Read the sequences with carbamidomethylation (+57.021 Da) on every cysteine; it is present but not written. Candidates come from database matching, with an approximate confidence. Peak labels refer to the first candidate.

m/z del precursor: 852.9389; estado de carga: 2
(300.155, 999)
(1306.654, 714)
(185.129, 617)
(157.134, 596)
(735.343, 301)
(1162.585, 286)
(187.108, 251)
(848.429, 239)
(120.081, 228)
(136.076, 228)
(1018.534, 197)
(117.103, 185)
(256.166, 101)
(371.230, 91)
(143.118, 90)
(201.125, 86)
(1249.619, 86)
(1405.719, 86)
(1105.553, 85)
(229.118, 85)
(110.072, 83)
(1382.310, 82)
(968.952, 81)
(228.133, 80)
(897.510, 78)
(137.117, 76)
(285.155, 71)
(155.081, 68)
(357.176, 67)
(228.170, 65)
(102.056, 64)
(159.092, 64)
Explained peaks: y2+ +AR(+10) at 256.166, y6+ at 735.343, y7+ +L at 848.429, y9+ +GI at 1018.534, y10+ +S at 1105.553, y11+ +G at 1162.585, y12+ +S at 1249.619, y13+ +G at 1306.654, y14+ +V at 1405.719, b2+ +AL at 185.129, b3+ +D at 300.155, a2+ at 157.134, internal LD-CO at 201.125, internal LD at 229.118, internal SGIL at 371.230, Imm-F at 120.081
Best match: ALDVGSGSGILTACFAR(+10)
Confidence: 99%
Modified residues: a heavy SILAC label on R17
Monoisotopic mass: 1703.8540 Da
Precursor mass error: +5.4 ppm
Bond coverage: 10 of 16
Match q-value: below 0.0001
Protein match: Protein-L-isoaspartate(D-aspartate) O-methyltransferase (PCMT1, P22061)
Residues the ladder does not order: A1-L2, G9-I10, T12-F15, A16-R17

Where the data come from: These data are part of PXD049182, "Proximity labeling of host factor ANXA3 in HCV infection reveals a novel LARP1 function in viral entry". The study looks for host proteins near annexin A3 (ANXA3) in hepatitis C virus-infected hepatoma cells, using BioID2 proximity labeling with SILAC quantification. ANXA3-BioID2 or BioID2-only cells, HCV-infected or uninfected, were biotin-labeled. The sample: organism: Homo sapiens; hepatitis C virus; strain: Huh7.5; material: cell lysate streptavidin pull-down; extract: biotinylated proteins, streptavidin enrichment, in-gel trypsin digest. The peptides come from proteins digested with trypsin. Precursors were fragmented using HCD; instrument: Q Exactive.